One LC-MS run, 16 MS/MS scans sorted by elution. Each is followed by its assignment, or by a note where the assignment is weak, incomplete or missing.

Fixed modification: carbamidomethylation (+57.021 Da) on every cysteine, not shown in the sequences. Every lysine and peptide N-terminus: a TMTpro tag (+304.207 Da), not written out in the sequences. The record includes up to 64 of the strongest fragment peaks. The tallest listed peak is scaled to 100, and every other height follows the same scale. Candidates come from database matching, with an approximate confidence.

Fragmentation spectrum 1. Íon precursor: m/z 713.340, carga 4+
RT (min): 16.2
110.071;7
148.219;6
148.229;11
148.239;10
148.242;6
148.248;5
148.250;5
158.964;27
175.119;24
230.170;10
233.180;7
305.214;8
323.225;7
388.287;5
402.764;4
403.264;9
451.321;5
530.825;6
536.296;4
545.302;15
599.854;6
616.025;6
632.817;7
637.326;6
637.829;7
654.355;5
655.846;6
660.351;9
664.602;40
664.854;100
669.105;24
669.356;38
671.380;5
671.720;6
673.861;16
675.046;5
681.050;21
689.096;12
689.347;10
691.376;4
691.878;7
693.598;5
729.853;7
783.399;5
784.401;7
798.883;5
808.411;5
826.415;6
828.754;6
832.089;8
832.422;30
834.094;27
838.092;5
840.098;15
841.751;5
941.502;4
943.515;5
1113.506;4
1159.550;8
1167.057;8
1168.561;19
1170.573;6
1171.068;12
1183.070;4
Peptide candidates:
* GEKHHS[+79.9663]DS[+79.9663]DEEKSHR - moderate, 75%
* GEKHHS[+79.9663]DSDEEKS[+79.9663]HR - very low, 15%
Assignments (best match): 110.071 = Imm-H; 175.119 = y1; 305.214 = intact tag; 530.825 = b4^2; 536.296 = y6-H2O^2; 545.302 = y6^2; 637.326 = y8-H3PO4^2; 637.829 = y8-H3PO4^2 iso1; 691.376 = b7-H3PO4^2; 691.878 = b7-H3PO4^2 iso1; 943.515 = y5-NH3

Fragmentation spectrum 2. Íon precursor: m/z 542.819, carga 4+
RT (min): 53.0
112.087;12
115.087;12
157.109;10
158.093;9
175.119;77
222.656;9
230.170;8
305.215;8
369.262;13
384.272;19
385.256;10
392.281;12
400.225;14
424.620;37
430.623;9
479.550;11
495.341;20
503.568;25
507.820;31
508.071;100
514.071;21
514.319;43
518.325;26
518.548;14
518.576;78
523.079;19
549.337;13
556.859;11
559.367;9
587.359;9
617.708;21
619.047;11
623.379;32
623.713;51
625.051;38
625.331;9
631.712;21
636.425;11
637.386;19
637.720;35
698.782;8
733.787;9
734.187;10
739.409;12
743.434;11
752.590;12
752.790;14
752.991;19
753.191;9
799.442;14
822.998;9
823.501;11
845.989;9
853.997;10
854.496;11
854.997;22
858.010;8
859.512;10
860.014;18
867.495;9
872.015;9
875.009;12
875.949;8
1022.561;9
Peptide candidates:
* KLRPVS[+79.9663]PEEIRR - high, 90%
Elemental formula: C80[13C]14H165N24[15N]4O27P
Assignments: 112.087 = Imm-R-NH3; 157.109 = y1-H2O; 158.093 = y1-NH3; 175.119 = y1; 222.656 = y3^2; 305.215 = intact tag; 369.262 = b1^2; 400.225 = y6^2; 495.341 = b3-NH3^2; 518.325 = p-H3PO4^4; 636.425 = b6-H3PO4^2; 799.442 = y6

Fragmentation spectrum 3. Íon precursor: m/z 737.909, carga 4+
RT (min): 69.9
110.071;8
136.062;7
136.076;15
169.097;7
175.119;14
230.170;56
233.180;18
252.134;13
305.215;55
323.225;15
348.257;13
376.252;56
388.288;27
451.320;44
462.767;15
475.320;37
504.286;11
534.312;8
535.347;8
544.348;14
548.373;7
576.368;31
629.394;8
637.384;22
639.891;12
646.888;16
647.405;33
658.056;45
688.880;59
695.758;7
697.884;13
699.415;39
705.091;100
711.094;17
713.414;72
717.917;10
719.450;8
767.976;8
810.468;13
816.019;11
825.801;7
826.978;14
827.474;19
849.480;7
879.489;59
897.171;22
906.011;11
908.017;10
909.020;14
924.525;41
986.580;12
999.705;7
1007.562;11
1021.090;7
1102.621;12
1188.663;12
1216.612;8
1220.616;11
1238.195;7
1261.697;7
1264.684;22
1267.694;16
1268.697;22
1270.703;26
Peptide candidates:
* AVTAYS[+79.9663]PEDEKKGEK - very high, 99%
Elemental formula: C103[13C]28H215N22[15N]8O42P
Assignments: 136.076 = Imm-Y; 305.215 = intact tag; 348.257 = a1; 376.252 = b1; 451.320 = y1; 475.320 = b2; 535.347 = y4^2; 544.348 = y6^3; 548.373 = a3; 576.368 = b3; 629.394 = b4-H2O; 637.384 = y3; 647.405 = b4; 658.056 = y9^3; 713.414 = p-H3PO4^4; 810.468 = b5; 816.019 = y6^2; 879.489 = b6-H3PO4; 986.580 = y9^2; 1021.090 = y10-H3PO4^2; 1102.621 = y11-H3PO4^2; 1188.663 = y13-H3PO4^2; 1220.616 = b9-H3PO4; 1238.195 = y14-H3PO4^2

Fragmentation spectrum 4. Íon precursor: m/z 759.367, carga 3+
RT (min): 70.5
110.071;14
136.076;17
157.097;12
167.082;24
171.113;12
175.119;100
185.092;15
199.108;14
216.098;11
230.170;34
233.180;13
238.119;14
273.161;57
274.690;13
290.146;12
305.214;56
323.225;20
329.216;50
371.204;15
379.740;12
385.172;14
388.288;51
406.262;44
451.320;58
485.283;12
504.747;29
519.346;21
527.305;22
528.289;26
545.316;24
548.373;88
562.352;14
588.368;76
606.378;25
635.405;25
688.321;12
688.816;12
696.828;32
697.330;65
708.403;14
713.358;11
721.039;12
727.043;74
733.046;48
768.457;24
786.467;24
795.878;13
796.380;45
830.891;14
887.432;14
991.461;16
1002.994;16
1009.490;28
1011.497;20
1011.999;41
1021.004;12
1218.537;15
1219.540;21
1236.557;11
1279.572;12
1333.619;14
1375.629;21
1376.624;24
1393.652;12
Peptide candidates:
* TLS[+79.9663]PTPSAEGYQDVRDR - low, 60%
* TLSPT[+79.9663]PSAEGYQDVRDR - low, 40%
Assignments (best match): 136.076 = Imm-Y; 175.119 = y1; 273.161 = y4^2; 290.146 = y2; 305.214 = intact tag; 371.204 = internal DVR; 385.172 = internal PSAE; 406.262 = b1; 504.747 = y8^2; 519.346 = b2; 527.305 = y4-H2O; 528.289 = y4-NH3; 545.316 = y4; 588.368 = b3-H3PO4; 688.321 = y12-NH3^2; 688.816 = y12-NH3^2 iso1; 696.828 = y12^2; 786.467 = b5-H3PO4; 795.878 = y14^2; 991.461 = y8-NH3; 1375.629 = y12-NH3; 1376.624 = y12-NH3 iso1

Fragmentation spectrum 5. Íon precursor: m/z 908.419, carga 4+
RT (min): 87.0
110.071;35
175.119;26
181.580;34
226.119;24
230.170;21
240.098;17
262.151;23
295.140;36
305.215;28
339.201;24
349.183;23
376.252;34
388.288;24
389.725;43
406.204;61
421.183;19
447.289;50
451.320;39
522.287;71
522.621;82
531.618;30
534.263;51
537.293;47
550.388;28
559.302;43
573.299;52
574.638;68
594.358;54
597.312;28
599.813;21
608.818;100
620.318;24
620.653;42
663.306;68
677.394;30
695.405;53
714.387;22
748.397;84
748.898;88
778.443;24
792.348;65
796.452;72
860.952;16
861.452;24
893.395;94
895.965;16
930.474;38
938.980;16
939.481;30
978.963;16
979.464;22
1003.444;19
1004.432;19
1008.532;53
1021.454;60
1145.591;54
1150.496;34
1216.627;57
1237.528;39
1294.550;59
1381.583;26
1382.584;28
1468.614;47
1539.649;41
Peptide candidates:
* AAFTTPDHAPLS[+79.9663]PQSSVASSGSEQTEEQGSSR - very high, 98%
Elemental formula: C141[13C]7H234N41[15N]2O61P
Assignments: 110.071 = Imm-H; 175.119 = y1; 226.119 = internal PQ; 262.151 = y2; 305.215 = intact tag; 349.183 = y3; 376.252 = b1; 406.204 = y4; 421.183 = internal PDHA; 447.289 = b2; 534.263 = y5; 573.299 = b8^2; 594.358 = b3; 599.813 = b9-H2O^2; 608.818 = b9^2; 663.306 = y6; 677.394 = b4-H2O; 695.405 = b4; 748.397 = b12-H3PO4^2; 748.898 = b12-H3PO4^2 iso1; 778.443 = b5-H2O; 792.348 = y7; 796.452 = b5; 860.952 = b14-H3PO4^2; 861.452 = b14-H3PO4^2 iso1; 893.395 = y8; 1003.444 = y9-H2O; 1004.432 = y9-NH3; 1008.532 = b7; 1021.454 = y9; 1145.591 = b8; 1150.496 = y10; 1216.627 = b9; 1237.528 = y11; 1294.550 = y12; 1381.583 = y13; 1382.584 = y13 iso1; 1468.614 = y14; 1539.649 = y15

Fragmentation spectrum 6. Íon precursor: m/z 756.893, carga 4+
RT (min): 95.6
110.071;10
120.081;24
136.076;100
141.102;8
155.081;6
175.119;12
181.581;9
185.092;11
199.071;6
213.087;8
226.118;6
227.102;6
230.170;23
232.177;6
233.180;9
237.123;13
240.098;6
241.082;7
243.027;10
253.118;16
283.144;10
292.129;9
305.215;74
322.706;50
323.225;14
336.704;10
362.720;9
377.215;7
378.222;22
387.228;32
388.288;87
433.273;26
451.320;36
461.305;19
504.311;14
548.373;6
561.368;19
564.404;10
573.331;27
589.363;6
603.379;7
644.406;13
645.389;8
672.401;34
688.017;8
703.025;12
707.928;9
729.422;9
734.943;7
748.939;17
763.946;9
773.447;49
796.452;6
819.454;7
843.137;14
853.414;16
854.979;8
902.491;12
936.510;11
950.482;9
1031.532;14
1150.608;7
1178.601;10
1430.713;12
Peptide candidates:
* QAS[+79.9663]VTYQKPDKQEEFYA - very high, 99%
Elemental formula: C115[13C]21H210N25[15N]6O43P
Assignments: 120.081 = Imm-F; 136.076 = Imm-Y; 253.118 = y2; 305.215 = intact tag; 433.273 = b1; 504.311 = b2; 573.331 = b3-H3PO4; 645.389 = internal KPD; 672.401 = b4-H3PO4; 748.939 = b8-H3PO4^2; 773.447 = b5-H3PO4; 819.454 = internal KQEE; 853.414 = b5-H2O; 854.979 = b10-H3PO4^2; 902.491 = internal PDKQE; 936.510 = b6-H3PO4; 1031.532 = internal PDKQEE; 1430.713 = y9

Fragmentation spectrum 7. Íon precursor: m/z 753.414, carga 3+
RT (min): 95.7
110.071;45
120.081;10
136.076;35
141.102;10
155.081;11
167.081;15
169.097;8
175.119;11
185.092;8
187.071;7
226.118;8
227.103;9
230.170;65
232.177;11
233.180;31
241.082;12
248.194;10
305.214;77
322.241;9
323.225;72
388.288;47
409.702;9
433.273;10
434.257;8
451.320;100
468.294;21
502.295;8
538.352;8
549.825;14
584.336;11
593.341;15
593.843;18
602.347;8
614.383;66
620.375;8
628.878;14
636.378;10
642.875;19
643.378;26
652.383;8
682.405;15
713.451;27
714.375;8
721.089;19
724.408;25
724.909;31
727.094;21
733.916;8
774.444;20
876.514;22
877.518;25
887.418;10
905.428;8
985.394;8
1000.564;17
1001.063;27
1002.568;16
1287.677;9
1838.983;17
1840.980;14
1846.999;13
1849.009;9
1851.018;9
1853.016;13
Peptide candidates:
* KES[+79.9663]YSVYVYK - very high, 99%
Elemental formula: C84[13C]21H164N15[15N]6O30P
Assignments: 136.076 = Imm-Y; 305.214 = intact tag; 451.320 = y1; 468.294 = b3-H3PO4^2; 549.825 = b4-H3PO4^2; 593.341 = b5-H3PO4^2; 593.843 = b5-H3PO4^2 iso1; 614.383 = y2; 642.875 = b6-H3PO4^2; 643.378 = b6-H3PO4^2 iso1; 713.451 = y3; 724.408 = b7-H3PO4^2; 724.909 = b7-H3PO4^2 iso1; 876.514 = y4; 877.518 = y4 iso1

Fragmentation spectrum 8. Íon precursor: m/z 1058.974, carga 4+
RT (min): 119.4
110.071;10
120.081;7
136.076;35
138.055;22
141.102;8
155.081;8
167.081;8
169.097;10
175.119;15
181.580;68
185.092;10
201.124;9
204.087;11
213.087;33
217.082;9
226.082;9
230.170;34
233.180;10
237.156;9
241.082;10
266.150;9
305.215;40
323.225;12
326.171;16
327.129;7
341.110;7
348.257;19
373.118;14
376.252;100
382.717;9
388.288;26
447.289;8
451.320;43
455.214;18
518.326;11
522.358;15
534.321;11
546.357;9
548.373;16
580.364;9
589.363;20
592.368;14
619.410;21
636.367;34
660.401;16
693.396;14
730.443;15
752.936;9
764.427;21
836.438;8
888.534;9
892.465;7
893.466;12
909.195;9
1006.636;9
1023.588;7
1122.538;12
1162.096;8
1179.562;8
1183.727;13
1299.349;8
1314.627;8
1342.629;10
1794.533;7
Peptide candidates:
* APYQENDGYCPDLELS[+79.9663]DS[+79.9663]EAESDGNKEK - moderate, 80%
Assignments: 136.076 = Imm-Y; 305.215 = intact tag; 326.171 = internal PDL; 348.257 = a1; 373.118 = internal CPD; 376.252 = b1; 451.320 = y1; 455.214 = internal PDLE; 580.364 = y2; 592.368 = y5^2; 636.367 = b3; 693.396 = y7^2; 764.427 = b4; 892.465 = y11-H3PO4^2; 893.466 = b5; 1122.538 = b7; 1179.562 = b8; 1183.727 = y5; 1314.627 = a9; 1342.629 = b9

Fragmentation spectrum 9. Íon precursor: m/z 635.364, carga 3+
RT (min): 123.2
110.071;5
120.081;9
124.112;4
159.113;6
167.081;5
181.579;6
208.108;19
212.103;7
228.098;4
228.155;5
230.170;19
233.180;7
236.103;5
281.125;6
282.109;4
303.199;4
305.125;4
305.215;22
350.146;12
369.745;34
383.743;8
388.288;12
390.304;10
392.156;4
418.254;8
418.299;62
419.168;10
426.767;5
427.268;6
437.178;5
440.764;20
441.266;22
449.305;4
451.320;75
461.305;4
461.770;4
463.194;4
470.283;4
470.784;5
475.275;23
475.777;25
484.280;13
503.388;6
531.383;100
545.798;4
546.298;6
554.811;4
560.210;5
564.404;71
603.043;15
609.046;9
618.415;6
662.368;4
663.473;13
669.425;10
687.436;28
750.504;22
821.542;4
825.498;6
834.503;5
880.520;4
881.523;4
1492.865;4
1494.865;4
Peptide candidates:
* LLSS[+79.9663]PNSASVLK - high, 90%
* LLSSPNS[+79.9663]ASVLK - very low, 10%
Elemental formula: C69[13C]14H145N16[15N]4O27P
Assignments (best match): 212.103 = internal PN; 305.215 = intact tag; 390.304 = a1; 418.299 = b1; 451.320 = y1; 503.388 = a2; 531.383 = b2; 564.404 = y2; 618.415 = b3; 663.473 = y3; 687.436 = b4-H3PO4; 750.504 = y4; 821.542 = y5

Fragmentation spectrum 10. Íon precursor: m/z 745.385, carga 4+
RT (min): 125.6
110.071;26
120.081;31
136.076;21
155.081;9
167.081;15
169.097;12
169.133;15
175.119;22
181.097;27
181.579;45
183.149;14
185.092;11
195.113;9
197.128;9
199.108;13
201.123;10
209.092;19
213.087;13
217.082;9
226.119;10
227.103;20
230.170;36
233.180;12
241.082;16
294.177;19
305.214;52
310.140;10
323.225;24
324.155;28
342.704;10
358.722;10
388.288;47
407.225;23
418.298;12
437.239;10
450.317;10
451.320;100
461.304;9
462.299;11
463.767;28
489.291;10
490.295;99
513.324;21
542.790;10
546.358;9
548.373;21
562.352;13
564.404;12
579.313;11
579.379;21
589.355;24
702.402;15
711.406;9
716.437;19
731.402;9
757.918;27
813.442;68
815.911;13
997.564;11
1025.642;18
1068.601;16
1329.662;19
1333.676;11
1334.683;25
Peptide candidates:
* GQPPELAALPT[+79.9663]PEST[+79.9663]PVLHQK - low, 55%
* GQPPELAALPT[+79.9663]PES[+79.9663]TPVLHQK - very low, 35%
Assignments (best match): 110.071 = Imm-H; 305.214 = intact tag; 324.155 = internal PPE; 358.722 = y3^2; 437.239 = internal PPEL; 451.320 = y1; 462.299 = a2; 490.295 = b2; 513.324 = y6^2; 562.352 = y2-NH3; 579.313 = internal PPELAA; 579.379 = y2; 711.406 = y10-H3PO4^2; 716.437 = y3; 813.442 = b5; 997.564 = b7; 1025.642 = y6; 1068.601 = b8

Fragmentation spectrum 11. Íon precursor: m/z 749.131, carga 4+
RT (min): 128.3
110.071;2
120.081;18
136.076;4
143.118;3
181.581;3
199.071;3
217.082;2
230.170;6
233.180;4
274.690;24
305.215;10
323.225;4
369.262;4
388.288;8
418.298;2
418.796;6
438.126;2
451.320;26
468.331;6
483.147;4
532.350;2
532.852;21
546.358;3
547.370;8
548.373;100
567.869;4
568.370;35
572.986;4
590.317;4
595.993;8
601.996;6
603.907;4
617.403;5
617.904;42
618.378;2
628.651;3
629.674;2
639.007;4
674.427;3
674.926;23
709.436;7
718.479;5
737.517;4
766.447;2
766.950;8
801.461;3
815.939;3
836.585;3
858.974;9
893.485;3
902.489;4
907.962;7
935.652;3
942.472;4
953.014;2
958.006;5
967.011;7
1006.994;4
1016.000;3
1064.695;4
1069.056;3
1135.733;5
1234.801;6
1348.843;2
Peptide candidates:
* KVVEAVNS[+79.9663]DS[+79.9663]DSEFGIPK - moderate, 80%
* KVVEAVNS[+79.9663]DSDS[+79.9663]EFGIPK - very low, 20%
Assignments (best match): 120.081 = Imm-F; 199.071 = internal SE-H2O; 217.082 = internal SE; 274.690 = y2^2; 305.215 = intact tag; 369.262 = b1^2; 418.796 = b2^2; 451.320 = y1; 468.331 = b3^2; 532.852 = b4^2; 548.373 = y2; 568.370 = b5^2; 590.317 = y8-NH3^2; 617.904 = b6^2; 674.926 = b7^2; 709.436 = b8-H3PO4^2; 718.479 = y4; 737.517 = b1; 766.950 = b9-H3PO4^2; 815.939 = b9^2; 836.585 = b2; 907.962 = b11-H3PO4^2; 935.652 = b3; 1016.000 = b13-H3PO4^2; 1064.695 = b4; 1135.733 = b5; 1234.801 = b6; 1348.843 = b7

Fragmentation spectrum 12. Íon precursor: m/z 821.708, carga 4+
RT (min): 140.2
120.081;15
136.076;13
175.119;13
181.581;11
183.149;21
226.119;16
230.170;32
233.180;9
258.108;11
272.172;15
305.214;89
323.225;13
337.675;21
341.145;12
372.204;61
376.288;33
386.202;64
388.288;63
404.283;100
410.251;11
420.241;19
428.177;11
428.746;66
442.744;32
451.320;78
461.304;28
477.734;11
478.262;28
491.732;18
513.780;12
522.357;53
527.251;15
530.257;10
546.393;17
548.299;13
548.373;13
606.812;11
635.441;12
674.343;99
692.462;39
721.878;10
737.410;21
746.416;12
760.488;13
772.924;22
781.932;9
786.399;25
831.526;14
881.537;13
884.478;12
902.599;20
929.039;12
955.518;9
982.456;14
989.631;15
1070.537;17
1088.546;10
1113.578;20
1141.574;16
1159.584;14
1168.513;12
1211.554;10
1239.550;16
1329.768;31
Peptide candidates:
* DQGS[+79.9663]PLAAADVLKPQDSPLGLAK - very high, 99%
Elemental formula: C124[13C]21H243N30[15N]6O46P
Assignments: 258.108 = internal AAD; 305.214 = intact tag; 341.145 = internal PQD; 420.241 = b1; 428.177 = internal PQDS; 451.320 = y1; 522.357 = y2; 548.299 = b2; 635.441 = y3; 674.343 = b4-H3PO4; 692.462 = y4; 760.488 = internal DVLK; 881.537 = y11^2; 884.478 = b6-H3PO4; 902.599 = y6; 929.039 = b13-H3PO4^2; 982.456 = b6; 989.631 = y7; 1329.768 = y10

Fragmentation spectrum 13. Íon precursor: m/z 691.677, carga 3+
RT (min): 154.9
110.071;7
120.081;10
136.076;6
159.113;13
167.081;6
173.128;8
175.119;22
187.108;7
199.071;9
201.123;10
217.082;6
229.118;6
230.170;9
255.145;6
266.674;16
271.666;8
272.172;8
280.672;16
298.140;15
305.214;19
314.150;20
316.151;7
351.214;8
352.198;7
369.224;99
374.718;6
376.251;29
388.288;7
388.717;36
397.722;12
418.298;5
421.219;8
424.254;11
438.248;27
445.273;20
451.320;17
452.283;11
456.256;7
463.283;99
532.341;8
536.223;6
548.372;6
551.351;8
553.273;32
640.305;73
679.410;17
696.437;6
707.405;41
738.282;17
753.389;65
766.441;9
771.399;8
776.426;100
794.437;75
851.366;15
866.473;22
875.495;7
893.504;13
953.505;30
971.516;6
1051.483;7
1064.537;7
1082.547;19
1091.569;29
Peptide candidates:
* ASPFSVESLLSDS[+79.9663]PPR - very high, 99%
Elemental formula: C82[13C]7H143N20[15N]2O32P
Assignments: 120.081 = Imm-F; 159.113 = internal SV-CO; 173.128 = internal SL-CO; 175.119 = y1; 187.108 = internal SV; 199.071 = internal ES-H2O; 201.123 = internal SL; 217.082 = internal ES; 229.118 = internal VE; 255.145 = y2-NH3; 272.172 = y2; 298.140 = internal SVE-H2O; 305.214 = intact tag; 316.151 = internal SVE; 351.214 = y3-H2O; 352.198 = y3-NH3; 369.224 = y3; 376.251 = b1; 438.248 = y4-H3PO4; 445.273 = b2-H2O; 463.283 = b2; 532.341 = a3; 536.223 = y4; 553.273 = y5-H3PO4; 640.305 = y11^2; 679.410 = a4; 707.405 = b4; 738.282 = y6; 753.389 = y7-H3PO4; 766.441 = a5; 776.426 = b5-H2O; 794.437 = b5; 851.366 = y7; 866.473 = y8-H3PO4; 875.495 = b6-H2O; 893.504 = b6; 953.505 = y9-H3PO4; 1051.483 = y9; 1082.547 = y10-H3PO4; 1091.569 = b8-H2O

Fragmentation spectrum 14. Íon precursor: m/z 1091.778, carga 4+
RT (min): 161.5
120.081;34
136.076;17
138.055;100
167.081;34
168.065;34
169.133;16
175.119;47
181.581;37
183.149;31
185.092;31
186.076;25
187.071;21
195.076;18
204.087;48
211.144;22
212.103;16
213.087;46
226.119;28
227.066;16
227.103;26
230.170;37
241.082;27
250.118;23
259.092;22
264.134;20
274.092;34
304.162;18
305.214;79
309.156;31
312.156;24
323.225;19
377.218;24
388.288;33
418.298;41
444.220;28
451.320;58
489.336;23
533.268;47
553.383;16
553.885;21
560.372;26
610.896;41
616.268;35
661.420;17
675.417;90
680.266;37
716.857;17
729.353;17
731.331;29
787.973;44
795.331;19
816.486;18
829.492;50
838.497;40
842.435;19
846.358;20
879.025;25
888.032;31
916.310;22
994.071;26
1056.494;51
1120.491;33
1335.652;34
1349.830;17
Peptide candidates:
* LAALKDEPQTVPDVPSFGES[+79.9663]PPLS[+79.9663]PIDM[+15.9949]DTQER - moderate, 65%
* LAALKDEPQTVPDVPS[+79.9663]FGESPPLS[+79.9663]PIDM[+15.9949]DTQER - very low, 15%
* LAALKDEPQTVPDVPS[+79.9663]FGES[+79.9663]PPLSPIDM[+15.9949]DTQER - very low, 10%
Assignments (best match): 120.081 = Imm-F; 175.119 = y1; 304.162 = y2; 305.214 = intact tag; 312.156 = internal VPD; 418.298 = b1; 489.336 = b2; 533.268 = y4; 553.383 = b5^2; 553.885 = b5^2 iso1; 560.372 = b3; 610.896 = b6^2; 661.420 = internal LKD; 675.417 = b7^2; 731.331 = y6-CH4SO; 787.973 = b9^2; 795.331 = y6; 829.492 = b10-H2O^2; 838.497 = b10^2; 846.358 = y7-CH4SO; 879.025 = b11-H2O^2; 888.032 = b11^2; 994.071 = b13^2; 1056.494 = y9-CH4SO; 1120.491 = y9; 1349.830 = b7

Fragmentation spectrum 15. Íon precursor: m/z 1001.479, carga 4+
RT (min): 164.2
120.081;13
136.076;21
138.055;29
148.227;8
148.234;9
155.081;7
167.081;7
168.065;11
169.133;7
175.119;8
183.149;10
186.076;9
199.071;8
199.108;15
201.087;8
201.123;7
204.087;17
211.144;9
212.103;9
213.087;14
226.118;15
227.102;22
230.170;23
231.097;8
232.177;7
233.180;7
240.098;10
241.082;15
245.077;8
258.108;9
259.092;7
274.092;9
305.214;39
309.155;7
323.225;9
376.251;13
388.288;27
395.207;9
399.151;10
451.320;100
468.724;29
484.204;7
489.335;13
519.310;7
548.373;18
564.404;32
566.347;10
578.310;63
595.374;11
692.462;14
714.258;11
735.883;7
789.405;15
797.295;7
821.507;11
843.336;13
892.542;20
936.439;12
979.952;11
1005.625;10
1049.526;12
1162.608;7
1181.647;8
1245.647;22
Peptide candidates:
* ASDPNM[+15.9949]LLT[+79.9663]PQEEDDPEGDTEVDVIAEQLK - high, 90%
Elemental formula: C154[13C]14H271N36[15N]4O67PS
Assignments: 305.214 = intact tag; 376.251 = b1; 399.151 = internal DPEG; 451.320 = y1; 484.204 = internal PQEE; 564.404 = y2; 578.310 = b3; 692.462 = y3; 714.258 = internal PQEEDD; 789.405 = b5; 821.507 = y4; 892.542 = y5; 936.439 = b6; 1005.625 = y6; 1049.526 = b7; 1162.608 = b8; 1245.647 = b9-H3PO4

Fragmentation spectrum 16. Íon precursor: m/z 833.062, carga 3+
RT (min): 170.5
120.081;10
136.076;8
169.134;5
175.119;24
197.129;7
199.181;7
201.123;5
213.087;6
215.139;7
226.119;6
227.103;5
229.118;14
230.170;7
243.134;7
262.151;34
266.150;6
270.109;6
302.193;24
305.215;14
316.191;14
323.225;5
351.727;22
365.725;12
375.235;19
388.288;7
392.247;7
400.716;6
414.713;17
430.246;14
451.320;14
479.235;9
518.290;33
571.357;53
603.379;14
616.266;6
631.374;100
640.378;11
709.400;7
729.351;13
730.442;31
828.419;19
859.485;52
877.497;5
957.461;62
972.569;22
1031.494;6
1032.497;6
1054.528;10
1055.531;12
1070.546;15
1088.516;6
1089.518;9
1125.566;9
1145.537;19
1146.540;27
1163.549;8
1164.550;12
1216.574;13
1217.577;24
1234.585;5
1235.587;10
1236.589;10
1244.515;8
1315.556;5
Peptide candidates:
* SGS[+79.9663]IVELIAGGGSSCS[+79.9663]PVLSR - high, 90%
Elemental formula: C92[13C]7H172N26[15N]2O40P2S
Assignments: 169.134 = internal PV-CO; 175.119 = y1; 197.129 = internal PV; 201.123 = internal LS; 215.139 = internal EL-CO; 229.118 = internal VE; 243.134 = internal EL; 262.151 = y2; 305.215 = intact tag; 375.235 = y3; 392.247 = b1; 518.290 = b3-H3PO4; 571.357 = y5; 616.266 = b3; 631.374 = b4-H3PO4; 640.378 = y6-H3PO4; 729.351 = b4; 730.442 = b5-H3PO4; 828.419 = b5; 859.485 = b6-H3PO4; 957.461 = b6; 972.569 = b7-H3PO4; 1031.494 = y10-H3PO4; 1032.497 = y10-H3PO4 iso1; 1070.546 = b7; 1088.516 = y11-H3PO4; 1145.537 = y12-H3PO4; 1146.540 = y12-H3PO4 iso1; 1216.574 = y13-H3PO4

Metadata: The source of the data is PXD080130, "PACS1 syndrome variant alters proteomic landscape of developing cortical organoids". The specimen is from Homo sapiens. Conditions of this sample: material: cortical organoids. Digestion was done with trypsin. Measured on Orbitrap Fusion Lumos (HCD).